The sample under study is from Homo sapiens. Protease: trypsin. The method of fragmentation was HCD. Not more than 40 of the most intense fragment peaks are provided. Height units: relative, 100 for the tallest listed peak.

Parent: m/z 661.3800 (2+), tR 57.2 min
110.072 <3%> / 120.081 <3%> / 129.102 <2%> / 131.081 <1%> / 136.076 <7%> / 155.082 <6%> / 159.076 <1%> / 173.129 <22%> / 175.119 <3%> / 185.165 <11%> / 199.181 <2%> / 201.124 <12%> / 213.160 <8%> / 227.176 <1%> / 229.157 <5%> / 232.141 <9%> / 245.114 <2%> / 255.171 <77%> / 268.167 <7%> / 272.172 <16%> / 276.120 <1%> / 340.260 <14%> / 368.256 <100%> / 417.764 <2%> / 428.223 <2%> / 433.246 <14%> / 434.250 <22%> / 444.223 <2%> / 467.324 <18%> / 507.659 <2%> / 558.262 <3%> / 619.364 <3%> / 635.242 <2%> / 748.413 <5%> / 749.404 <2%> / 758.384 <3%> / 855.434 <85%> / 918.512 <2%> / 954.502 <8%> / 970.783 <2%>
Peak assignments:
175.12 → y1
232.14 → y2
444.22 → y4
558.26 → y5
758.38 → y7
855.43 → y8
428.22 → y8²⁺
954.50 → y9
255.17 → b2
368.26 → b3
467.32 → b4
227.18 → a2
340.26 → a3
173.13 → internal SL-CO
185.17 → internal VI-CO
201.12 → internal SL
213.16 → internal VI
Peptide call: (ac)-IVIVPSLNPDGR
Est. probability: 0.99
Modified residues: acetylation on the N-terminus | Calculated monoisotopic mass: 1320.7402 Da | Precursor error: +4.0 ppm | Matched intensity: 77% | Source protein: Carboxypeptidase D (CPD, O75976) | Precursor neutral mass: 1320.745 Da